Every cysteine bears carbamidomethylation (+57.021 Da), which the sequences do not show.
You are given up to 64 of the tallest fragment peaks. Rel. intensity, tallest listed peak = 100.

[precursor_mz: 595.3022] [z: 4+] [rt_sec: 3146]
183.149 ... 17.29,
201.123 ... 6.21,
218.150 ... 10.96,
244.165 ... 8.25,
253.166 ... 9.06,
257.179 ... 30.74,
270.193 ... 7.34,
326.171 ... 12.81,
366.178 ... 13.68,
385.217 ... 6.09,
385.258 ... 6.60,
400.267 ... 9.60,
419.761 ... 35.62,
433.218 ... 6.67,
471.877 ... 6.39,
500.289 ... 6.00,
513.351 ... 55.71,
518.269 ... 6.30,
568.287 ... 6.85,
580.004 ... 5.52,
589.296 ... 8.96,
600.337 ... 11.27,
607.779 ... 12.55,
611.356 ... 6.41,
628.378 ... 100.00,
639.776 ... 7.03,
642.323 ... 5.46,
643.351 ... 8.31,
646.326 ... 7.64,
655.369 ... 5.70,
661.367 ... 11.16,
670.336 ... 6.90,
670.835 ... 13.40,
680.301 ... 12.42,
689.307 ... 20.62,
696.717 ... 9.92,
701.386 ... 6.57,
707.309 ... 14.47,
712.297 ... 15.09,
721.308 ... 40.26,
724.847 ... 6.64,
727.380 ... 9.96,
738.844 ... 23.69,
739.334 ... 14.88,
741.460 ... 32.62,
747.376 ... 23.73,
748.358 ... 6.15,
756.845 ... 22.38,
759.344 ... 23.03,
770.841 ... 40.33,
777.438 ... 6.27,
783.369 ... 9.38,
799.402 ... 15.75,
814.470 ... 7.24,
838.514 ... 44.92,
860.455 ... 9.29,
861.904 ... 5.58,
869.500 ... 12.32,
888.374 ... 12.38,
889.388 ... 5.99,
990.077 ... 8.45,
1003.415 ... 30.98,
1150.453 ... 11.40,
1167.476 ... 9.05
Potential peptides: {"FREYYEDM[Oxidation]KYVPLDLRPK": 0.99}
Formula: C110H164N26O31S
Monoisotopic mass: 2377.1777 Da
Precursor error: +0.9 ppm
Share of listed intensity explained: 53%
From protein: Ribosomal protein L35, isoform CRA_b (Esi_0026_0025, D8LJI2)
Residues: 69-86
Protein's organism: Ectocarpus siliculosus
Order not shown by the fragments: F1-E3, E6-D7, P17-K18
Assigned peaks:
  244.165 y2+
  400.267 y3+
  513.351 y4+
  257.179 y4++
  628.378 y5+
  741.460 y6+
  838.514 y7+
  419.761 y7++
  433.218 b3+
  759.344 b5+
  1003.415 b7+
  1150.453 b8+
  639.776 b9++
  721.308 b10++
  770.841 b11++
  611.356 y5-NH3+
  712.297 b10-H2O++
  326.171 internal PLD
  385.217 internal DLR
Further peaks fit a co-eluting peptide: LRYVEVKHGRIAMLAIAGHLTQQNTR/5 at m/z 595.94, with b2+ 270.193, y4+ 518.269, y5+ 646.326, b5+ 661.367, y6+ 747.376, y7+ 860.455

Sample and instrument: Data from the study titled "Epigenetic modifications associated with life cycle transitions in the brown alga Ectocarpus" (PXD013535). Species of origin: Ectocarpus siliculosus. Sample conditions: strain: Ec32; material: histones from isolated nuclei; extract: acid-extracted histones, SDS-PAGE gel band, protease digest. The protein sample was treated with trypsin for digestion. Mass spectrometer: Q Exactive HF-X. Fragmentation method: HCD.